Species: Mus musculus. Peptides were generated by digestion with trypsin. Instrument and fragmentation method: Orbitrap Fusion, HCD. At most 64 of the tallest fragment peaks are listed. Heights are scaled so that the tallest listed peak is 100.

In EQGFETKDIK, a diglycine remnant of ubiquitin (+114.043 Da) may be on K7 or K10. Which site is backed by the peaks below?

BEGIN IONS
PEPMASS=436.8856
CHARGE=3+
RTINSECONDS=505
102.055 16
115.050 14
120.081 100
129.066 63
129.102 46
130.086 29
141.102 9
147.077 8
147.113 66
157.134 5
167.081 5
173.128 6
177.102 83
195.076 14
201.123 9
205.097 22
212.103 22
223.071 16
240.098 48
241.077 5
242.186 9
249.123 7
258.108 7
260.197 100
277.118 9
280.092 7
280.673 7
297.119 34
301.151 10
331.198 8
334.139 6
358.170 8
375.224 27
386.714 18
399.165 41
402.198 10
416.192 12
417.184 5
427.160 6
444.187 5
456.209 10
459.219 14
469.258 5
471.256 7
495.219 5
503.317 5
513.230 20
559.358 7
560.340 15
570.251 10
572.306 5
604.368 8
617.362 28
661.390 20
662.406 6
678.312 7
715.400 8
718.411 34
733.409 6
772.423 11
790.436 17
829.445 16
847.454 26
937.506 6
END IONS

The peptide is EQGFETK(gg)DIK; the site is K7. K7 accounts for y1 at 147.113, y2 at 260.197 and y3 at 375.224, which K10 cannot do.

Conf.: high, 99%
Annotated peaks: a1 = 102.055, imm F = 120.081, y1-H2O = 129.102, y1-NH3 = 130.086, y1 = 147.113, internal GF-CO = 177.102, internal GF = 205.097, b2-H2O = 240.098, y2-H2O = 242.186, internal FE-CO = 249.123, b2 = 258.108, y2 = 260.197, internal FE = 277.118, b3-H2O = 297.119, internal GFE = 334.139, internal K(gg)D = 358.170, y3 = 375.224, b4-H2O = 444.187, internal TK(gg)D = 459.219, internal K(gg)DI = 471.256, internal TK(gg)DI = 572.306, y4 = 617.362, y5 = 718.411, y6-H2O = 829.445, y6 = 847.454